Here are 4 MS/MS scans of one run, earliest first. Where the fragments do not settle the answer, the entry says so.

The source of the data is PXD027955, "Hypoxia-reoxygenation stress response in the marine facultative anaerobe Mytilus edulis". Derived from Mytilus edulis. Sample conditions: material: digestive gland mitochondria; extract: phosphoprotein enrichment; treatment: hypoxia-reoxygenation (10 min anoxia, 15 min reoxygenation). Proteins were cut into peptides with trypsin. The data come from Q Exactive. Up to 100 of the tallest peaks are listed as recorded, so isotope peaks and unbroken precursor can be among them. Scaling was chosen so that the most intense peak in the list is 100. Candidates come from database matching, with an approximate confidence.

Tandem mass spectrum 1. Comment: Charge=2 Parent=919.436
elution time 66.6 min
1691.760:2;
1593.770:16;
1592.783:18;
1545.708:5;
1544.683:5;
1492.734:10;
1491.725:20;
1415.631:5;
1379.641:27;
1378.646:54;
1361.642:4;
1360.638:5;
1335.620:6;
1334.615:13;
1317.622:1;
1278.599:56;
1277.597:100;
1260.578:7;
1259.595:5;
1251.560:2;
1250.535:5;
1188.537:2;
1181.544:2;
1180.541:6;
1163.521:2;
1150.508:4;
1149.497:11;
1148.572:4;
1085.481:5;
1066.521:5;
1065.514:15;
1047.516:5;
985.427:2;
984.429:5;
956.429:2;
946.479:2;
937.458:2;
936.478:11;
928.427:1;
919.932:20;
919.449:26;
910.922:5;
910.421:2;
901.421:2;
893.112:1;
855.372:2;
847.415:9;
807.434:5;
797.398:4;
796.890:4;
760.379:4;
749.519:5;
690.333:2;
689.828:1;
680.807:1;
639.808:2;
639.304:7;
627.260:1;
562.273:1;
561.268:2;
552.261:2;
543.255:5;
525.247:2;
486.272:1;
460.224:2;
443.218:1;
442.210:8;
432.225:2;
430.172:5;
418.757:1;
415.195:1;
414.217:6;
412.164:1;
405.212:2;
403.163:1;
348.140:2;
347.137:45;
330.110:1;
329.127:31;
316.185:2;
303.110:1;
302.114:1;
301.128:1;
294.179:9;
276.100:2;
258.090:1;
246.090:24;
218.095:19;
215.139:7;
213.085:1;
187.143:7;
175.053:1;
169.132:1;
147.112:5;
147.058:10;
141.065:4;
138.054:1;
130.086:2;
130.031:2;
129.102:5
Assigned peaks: 147.112 is y1 +K; 294.179 is y2 +F; 552.261 is y4 +EE; 807.434 is y6 +RV; 936.478 is y7 +E; 1065.514 is y8 +E; 1180.541 is y9 +D; 1277.597 is y10 +P; 639.304 is y10^2; 1378.646 is y11 +T; 689.828 is y11^2; 1491.725 is y12 +I; 1592.783 is y13 +T; 796.890 is y13^2; 246.090 is b2 +C[Propionamide]A; 347.137 is b3 +T; 460.224 is b4 +I; 561.268 is b5 +T; 1415.631 is b12; 1544.683 is b13 +E; 1691.760 is b14 +F; 129.102 is y1-H2O; 130.086 is y1-NH3; 405.212 is y3-H2O; 1047.516 is y8-H2O; 1163.521 is y9-NH3; 1259.595 is y10-H2O; 1260.578 is y10-NH3; 1360.638 is y11-H2O; 329.127 is b3-H2O; 442.210 is b4-H2O; 543.255 is b5-H2O; 147.058 is a1; 218.095 is a2; 432.225 is a4; 910.421 is p-H2O^2; 910.922 is p-NH3^2; 187.143 is int TI-CO; 213.085 is int PD; 215.139 is int TI; 316.185 is int TIT; 415.195 is int EER; 348.140 is b3+i; 443.218 is b4-H2O+i; 562.273 is b5+i; 639.808 is y10^2+i; 690.333 is y11^2+i; 797.398 is y13^2+i; 1066.521 is y8+i; 1181.544 is y9+i; 1278.599 is y10+i; 1361.642 is y11-H2O+i; 1379.641 is y11+i; 1492.734 is y12+i
Assignment: C[Propionamide]ATITPDEERVEEFK, 75%

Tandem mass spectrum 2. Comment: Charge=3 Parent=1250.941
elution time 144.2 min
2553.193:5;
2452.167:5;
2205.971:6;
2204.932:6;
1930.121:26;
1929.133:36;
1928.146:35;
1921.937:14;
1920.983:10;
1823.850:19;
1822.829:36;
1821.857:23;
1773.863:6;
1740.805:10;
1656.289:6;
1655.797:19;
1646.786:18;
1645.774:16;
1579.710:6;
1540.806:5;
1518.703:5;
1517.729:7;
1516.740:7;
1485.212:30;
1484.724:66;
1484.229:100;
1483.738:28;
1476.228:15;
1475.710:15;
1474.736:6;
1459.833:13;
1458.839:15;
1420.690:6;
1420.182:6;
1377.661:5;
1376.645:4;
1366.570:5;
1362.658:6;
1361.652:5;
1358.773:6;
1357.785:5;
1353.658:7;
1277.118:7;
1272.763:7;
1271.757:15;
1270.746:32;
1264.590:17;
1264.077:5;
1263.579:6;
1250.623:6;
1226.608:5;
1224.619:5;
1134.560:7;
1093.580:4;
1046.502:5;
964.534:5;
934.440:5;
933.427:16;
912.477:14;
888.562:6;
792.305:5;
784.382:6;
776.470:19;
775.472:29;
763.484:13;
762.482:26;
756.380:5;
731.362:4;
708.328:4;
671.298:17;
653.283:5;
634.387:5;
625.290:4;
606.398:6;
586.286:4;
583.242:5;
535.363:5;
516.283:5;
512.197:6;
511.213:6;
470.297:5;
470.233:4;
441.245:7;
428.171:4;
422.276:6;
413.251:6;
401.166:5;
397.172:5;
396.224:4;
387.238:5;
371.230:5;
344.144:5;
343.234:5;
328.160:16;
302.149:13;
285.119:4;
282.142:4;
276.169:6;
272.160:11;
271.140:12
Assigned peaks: 422.276 is y3 +FKK; 535.363 is y4 +L; 606.398 is y5 +A; 762.482 is y7 +GV; 964.534 is y9 +SD; 1093.580 is y10 +E; 1224.619 is y11 +M; 1353.658 is y12 +E; 1516.740 is y13 +Y; 1645.774 is y14 +E; 1773.863 is y15 +K; 2452.167 is y21; 2553.193 is y22 +T; 1277.118 is y22^2; 1484.229 is y26^2; 1655.797 is y29^2 +DDI; 1740.805 is y31^2 +GI; 271.140 is b3 +AAQ; 328.160 is b4 +G; 441.245 is b5 +I; 671.298 is b7 +DD; 784.382 is b8 +I; 1475.710 is y26-NH3^2; 1646.786 is y29-H2O^2; 653.283 is b7-H2O; 413.251 is a5; 272.160 is int GIT; 302.149 is int PFG; 344.144 is int IDD; 401.166 is int GIDD; 516.283 is int PFGIT; 763.484 is y7+i; 1484.724 is y26^2+i; 1656.289 is y29^2+i
Assignment: AAQGIDDIPFGITSN[Deamidated]TDIFKEYEMESDGVALFKK, 80%

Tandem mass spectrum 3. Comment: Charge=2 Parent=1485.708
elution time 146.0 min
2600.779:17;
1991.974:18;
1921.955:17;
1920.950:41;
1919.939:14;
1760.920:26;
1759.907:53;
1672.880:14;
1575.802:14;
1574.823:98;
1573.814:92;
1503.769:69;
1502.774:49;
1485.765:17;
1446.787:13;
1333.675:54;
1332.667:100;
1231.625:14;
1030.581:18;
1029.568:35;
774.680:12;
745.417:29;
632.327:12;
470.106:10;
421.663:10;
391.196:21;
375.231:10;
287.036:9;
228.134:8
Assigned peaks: 632.327 is y5; 745.417 is y6 +L; 1029.568 is y9 +ANV; 1231.625 is y11 +SD; 1332.667 is y12 +T; 1502.774 is y14 +GI; 1573.814 is y15 +A; 1672.880 is y16 +V; 1759.907 is y17 +S; 1919.939 is y18 +C[Carbamidomethyl]; 391.196 is b3 +IYN; 228.134 is int NL; 1333.675 is y12+i; 1503.769 is y14+i; 1574.823 is y15+i; 1760.920 is y17+i; 1920.950 is y18+i; 1921.955 is y18+2i
Assignment: IYNLNDDMAC[Carbamidomethyl]SVAGITSDANVLTNELR with an M+1 precursor, 85%
Monoisotopic mass: 2968.3906 Da
Protein: Proteasome subunit alpha type (MEDL_8808, A0A8S3QEN5)
Location: 65-91

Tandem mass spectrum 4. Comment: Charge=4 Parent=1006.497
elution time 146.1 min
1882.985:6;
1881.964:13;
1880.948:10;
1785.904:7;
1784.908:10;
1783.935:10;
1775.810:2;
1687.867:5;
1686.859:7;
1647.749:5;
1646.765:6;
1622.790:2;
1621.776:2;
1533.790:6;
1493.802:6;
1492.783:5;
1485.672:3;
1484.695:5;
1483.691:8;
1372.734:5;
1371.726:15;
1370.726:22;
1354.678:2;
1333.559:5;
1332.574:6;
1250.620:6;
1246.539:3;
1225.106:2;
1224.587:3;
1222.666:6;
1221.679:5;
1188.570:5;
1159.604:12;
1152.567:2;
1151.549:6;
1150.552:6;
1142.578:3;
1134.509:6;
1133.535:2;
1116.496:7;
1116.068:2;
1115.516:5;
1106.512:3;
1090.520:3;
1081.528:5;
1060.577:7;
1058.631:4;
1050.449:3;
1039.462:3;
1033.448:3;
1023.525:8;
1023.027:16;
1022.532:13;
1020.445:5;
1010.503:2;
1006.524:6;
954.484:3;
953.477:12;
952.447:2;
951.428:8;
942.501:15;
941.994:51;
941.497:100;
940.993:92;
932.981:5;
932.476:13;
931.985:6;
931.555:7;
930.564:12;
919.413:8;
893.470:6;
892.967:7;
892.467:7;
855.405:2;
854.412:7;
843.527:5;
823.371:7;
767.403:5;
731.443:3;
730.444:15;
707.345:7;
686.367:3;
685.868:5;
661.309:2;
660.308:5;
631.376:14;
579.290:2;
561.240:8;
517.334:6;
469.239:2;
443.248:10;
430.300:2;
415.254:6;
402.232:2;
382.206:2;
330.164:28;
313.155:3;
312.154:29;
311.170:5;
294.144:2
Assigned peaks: 430.300 is y4; 517.334 is y5 +S; 631.376 is y6 +N; 730.444 is y7 +V; 843.527 is y8 +L; 930.564 is y9 +S; 1058.631 is y10 +Q; 1221.679 is y11 +Y; 1492.783 is y14 +GDV; 1686.859 is y16 +GH; 1783.935 is y17 +P; 892.467 is y17^2; 940.993 is y18^2 +P; 1022.532 is y19^2 +Y; 330.164 is b3 +ESL; 443.248 is b4 +L; 1159.604 is b11; 1646.765 is b30^2; 931.985 is y18-H2O^2; 932.476 is y18-NH3^2; 1150.552 is y21-NH3^2; 312.154 is b3-H2O; 1142.578 is b11-NH3; 1775.810 is b17-NH3; 415.254 is a4; 382.206 is int PIGN; 469.239 is int PIGNS; 561.240 is int PPGHGD; 313.155 is b3-H2O+i; 731.443 is y7+i; 892.967 is y17^2+i; 893.470 is y17^2+2i; 932.981 is y18-NH3^2+i; 941.497 is y18^2+i; 941.994 is y18^2+2i; 942.501 is y18^2+3i; 1023.027 is y19^2+i; 1023.525 is y19^2+2i; 1687.867 is y16+i
Assignment: ESLLPIGNSFTSDNTESWYPPGHGDVYQSLVNSGLLK with an M+1 precursor, 80%; ESLLPIGN[Deamidated]SFTSDNTESWYPPGHGDVYQSLVNSGLLK, 5%
Either deamidation, or the instrument picked a heavier isotope.
Protein: UTP--glucose-1-phosphate uridylyltransferase (MEDL_63916, A0A8S3VF90)
Location: 145-181